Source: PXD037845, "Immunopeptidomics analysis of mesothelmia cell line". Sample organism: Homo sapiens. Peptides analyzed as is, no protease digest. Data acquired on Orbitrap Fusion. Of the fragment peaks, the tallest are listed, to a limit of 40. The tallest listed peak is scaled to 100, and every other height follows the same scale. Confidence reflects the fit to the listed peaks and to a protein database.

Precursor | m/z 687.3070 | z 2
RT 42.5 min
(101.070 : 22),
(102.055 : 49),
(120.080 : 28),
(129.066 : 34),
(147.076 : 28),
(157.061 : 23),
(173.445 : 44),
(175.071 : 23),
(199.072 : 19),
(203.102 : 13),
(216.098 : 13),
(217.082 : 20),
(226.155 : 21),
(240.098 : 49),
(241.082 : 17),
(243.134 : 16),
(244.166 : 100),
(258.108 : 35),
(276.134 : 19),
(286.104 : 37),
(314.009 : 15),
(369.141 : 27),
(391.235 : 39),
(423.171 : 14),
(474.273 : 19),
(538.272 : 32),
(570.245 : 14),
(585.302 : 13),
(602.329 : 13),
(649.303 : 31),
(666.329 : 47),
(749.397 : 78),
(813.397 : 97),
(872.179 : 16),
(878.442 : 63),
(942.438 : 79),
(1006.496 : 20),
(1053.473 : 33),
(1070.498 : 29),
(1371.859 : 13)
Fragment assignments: 101.070 is imm Q, 102.055 is imm E, 120.080 is imm F, 147.076 is a2, 157.061 is b2-H2O, 175.071 is b2, 199.072 is int. SE-H2O, 217.082 is int. SE, 226.155 is y2-H2O, 240.098 is int. EQ-H2O, 244.166 is y2, 258.108 is int. EQ, 276.134 is int. FQ, 286.104 is b3-H2O, 391.235 is y3, 423.171 is int. FQM(+15.99), 474.273 is y4-CH4SO, 538.272 is y4, 602.329 is y5-CH4SO, 649.303 is y5-NH3, 666.329 is y5, 749.397 is y6-CH4SO, 813.397 is y6, 878.442 is y7-CH4SO, 942.438 is y7, 1006.496 is y8-CH4SO, 1053.473 is y8-NH3, 1070.498 is y8
First choice: SSEQEFQM(+15.99)FPK [near certain, 99%]
Explained intensity: 82%
Cleavages seen: 8 of 10
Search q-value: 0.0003
From protein: Protein C-ets-2 (ETS2, P15036)
Protein's organism: Homo sapiens
Neutral mass: 1372.599 Da
Order taken from the database: P10-K11